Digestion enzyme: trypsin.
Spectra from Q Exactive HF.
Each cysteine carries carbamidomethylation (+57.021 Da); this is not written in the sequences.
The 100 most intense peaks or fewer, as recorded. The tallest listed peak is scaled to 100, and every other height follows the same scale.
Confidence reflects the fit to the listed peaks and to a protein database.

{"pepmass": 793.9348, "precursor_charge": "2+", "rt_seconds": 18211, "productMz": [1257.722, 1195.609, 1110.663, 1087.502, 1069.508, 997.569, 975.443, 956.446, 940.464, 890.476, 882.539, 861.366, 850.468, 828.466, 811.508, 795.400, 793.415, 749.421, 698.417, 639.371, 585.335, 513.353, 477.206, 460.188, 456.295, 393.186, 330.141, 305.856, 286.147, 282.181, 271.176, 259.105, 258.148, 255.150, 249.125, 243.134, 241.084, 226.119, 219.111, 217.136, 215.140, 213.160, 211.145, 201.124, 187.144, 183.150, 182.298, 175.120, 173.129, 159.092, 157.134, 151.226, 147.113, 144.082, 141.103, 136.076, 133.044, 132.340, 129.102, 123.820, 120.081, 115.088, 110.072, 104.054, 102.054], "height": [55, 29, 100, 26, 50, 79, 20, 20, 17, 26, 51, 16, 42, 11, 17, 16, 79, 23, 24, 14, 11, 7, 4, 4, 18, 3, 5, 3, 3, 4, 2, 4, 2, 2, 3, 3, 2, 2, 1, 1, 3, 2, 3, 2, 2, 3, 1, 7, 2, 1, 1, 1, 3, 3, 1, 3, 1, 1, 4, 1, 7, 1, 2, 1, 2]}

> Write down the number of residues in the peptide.
It contains 15 residues.

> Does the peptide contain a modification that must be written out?
None to report.

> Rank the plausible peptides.
SGNAFLDALLEPALR 0.99

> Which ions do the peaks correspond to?
1110.66 [y10]; 997.57 [y9]; 1257.72 [y11]; 882.54 [y8]; 698.42 [y6]; 456.30 [y4]; 811.51 [y7]; 585.34 [y5]; 120.08 [immonium F]; 175.12 [y1]; 330.14 [b4]; 259.11 [b3]; 477.21 [b5]; 460.19 [b5-NH3]; 282.18 [int PAL]; 243.13 [int LE]; 215.14 [int LE-CO]; 271.18 [y2-NH3]; 102.05 [immonium E]; 219.11 [int AF]

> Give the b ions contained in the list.
b3, b4 and b5.